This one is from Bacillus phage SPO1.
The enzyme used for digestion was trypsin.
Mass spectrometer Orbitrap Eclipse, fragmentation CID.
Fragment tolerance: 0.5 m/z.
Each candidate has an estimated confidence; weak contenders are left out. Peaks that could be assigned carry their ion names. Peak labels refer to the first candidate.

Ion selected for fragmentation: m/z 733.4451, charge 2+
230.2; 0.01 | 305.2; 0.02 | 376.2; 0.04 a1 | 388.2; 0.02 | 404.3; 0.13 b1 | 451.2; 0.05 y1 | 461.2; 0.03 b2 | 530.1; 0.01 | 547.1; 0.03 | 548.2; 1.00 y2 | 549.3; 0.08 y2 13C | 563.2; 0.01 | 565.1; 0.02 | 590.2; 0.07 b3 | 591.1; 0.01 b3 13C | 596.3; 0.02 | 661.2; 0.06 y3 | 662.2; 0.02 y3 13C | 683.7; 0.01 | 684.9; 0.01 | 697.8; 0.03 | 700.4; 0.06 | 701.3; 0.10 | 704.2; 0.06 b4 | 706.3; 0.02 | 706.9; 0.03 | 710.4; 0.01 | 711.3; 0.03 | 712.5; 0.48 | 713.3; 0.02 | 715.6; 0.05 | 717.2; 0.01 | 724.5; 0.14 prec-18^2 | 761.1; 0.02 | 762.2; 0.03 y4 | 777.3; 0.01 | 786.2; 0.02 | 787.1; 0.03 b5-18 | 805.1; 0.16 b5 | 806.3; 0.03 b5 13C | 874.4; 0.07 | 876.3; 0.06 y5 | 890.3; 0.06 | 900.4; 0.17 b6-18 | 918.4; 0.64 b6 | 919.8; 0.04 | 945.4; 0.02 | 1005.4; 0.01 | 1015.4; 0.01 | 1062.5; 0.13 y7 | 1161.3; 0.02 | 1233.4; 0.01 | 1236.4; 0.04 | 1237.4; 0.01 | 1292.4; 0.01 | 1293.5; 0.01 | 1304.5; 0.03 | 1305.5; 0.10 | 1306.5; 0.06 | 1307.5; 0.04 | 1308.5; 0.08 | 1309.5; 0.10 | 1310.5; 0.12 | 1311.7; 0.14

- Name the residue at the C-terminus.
  Lysine, symbol K.

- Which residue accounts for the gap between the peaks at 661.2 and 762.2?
  The observed gap, 101.0, agrees with the residue mass of threonine (T), 101.0.

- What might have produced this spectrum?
  (tmtpro)-VGENTIPK(tmtpro) (99%)

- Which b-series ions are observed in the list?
  b1, b2, b3, b4, b5 and b6.

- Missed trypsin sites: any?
  No missed cleavages.

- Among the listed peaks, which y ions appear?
  y1, y2, y3, y4, y5 and y7.